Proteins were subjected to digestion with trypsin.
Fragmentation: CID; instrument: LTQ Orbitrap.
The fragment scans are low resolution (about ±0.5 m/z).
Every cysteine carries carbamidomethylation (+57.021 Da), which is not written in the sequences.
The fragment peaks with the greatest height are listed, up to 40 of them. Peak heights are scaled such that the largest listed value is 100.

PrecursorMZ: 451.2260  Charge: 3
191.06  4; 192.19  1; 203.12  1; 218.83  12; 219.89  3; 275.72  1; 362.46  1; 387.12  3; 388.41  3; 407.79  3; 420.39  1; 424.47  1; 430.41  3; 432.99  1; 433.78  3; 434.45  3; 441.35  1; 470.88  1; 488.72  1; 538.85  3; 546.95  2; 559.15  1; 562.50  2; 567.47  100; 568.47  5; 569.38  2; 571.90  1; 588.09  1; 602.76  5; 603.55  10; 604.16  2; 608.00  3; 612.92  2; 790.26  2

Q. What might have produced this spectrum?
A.
  FAGGTKSDAANNAK (prob. 99%)

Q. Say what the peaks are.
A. a2 = 191.06, b2 = 218.83, y11++ = 538.85, y12++ or b12++ = 567.47, y13++ = 602.76, b13++ = 603.55

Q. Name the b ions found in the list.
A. b2 and b13.